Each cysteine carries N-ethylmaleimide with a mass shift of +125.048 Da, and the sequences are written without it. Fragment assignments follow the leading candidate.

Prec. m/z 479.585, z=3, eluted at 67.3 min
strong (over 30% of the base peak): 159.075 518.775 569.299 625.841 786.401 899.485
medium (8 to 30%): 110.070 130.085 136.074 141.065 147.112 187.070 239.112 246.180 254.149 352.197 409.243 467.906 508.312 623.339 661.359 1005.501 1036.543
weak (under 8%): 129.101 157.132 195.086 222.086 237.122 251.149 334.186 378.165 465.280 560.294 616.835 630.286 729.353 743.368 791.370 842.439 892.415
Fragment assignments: {"y(1)": 147.112, "y(2)": 246.180, "y(3)": 409.243, "y(4)": 508.312, "y(5)": 623.339, "y(6)": 786.401, "y(7)": 899.485, "y(8)": 1036.543, "y(8)^2+": 518.775, "y(9)^2+": 569.299, "y(10)^2+": 625.841, "y(11)^2+": 661.359, "b(2)": 187.070, "y(1)-H2O": 129.101, "y(1)-NH3": 130.085, "y(9)-H2O^2+": 560.294, "y(10)-H2O^2+": 616.835, "a(2)": 159.075, "int. TH": 239.112, "int. HL": 251.149, "int. ITH-H2O": 334.186, "int. ITH": 352.197, "int. YDV": 378.165, "int. ITHL": 465.280, "Imm-H": 110.070, "Imm-Y": 136.074}
Rank 1: DAITHLYDVYVK
ID confidence: 99%
PTMs: none; Chemical formula: C67H101N15O20; Monoisotopic mass: 1435.7347 Da; Explained intensity: 88%; Measured neutral mass: 1435.733 Da; Residues the ladder does not order: none

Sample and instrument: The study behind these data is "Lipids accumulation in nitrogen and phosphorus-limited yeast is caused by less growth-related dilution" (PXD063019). The study covers Yarrowia lipolytica and Rhodotorula toruloides. Experimental condition: strain: IFO0880; material: cells; method: label-free data-dependent acquisition, Orbitrap Fusion Lumos. Digestion protease: trypsin. Fragmented by HCD.